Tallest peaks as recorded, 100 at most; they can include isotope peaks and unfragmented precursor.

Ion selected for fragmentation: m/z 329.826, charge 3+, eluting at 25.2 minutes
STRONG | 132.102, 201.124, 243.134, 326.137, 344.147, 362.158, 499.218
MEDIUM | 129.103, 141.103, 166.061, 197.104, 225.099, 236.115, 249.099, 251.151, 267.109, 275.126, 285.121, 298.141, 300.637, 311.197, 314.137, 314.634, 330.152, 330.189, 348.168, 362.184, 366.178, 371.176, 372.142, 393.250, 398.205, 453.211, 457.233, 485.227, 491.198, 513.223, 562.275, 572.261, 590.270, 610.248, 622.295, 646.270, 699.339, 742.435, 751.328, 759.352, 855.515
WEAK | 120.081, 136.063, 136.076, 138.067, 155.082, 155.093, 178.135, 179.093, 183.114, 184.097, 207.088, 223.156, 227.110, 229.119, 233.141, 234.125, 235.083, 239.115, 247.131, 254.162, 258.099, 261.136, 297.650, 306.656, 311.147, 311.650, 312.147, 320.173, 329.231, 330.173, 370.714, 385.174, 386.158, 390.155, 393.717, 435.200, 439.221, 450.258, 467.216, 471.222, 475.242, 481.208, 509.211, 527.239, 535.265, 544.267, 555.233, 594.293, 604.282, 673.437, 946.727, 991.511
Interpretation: DLHSHHEL
P(correct): 0.99
Could also be: -
Modifications: none
Calculated monoisotopic mass: 986.4570 Da
Backbone bonds with an ion: 5 of 7
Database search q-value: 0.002
Precursor neutral mass: 986.456 Da
Order taken from the database: D1-L2, H6-E7
Annotated peaks:
132.102 y1
398.205 y3
535.265 y4
622.295 y5
759.352 y6
229.119 b2
366.178 b3
453.211 b4
227.110 b4++
590.270 b5
243.134 y2-H2O
604.282 y5-H2O
371.176 y6-H2O++
348.168 b3-H2O
435.200 b4-H2O
572.261 b5-H2O
201.124 a2
562.275 a5
344.147 HSH-H2O internal
362.158 HSH internal
475.242 LHSH internal
491.198 SHHE internal
499.218 HSHH internal

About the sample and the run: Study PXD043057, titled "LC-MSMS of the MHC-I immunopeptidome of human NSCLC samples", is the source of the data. The origin of the sample is Homo sapiens. Sample conditions: material: lung tumor tissue; clinical group: non-small cell lung carcinoma; extract: MHC class I immunoprecipitation (W6/32), eluted peptides. Was there a digestion step? No, the peptides were measured without protease treatment. Acquisition instrument: orbitrap.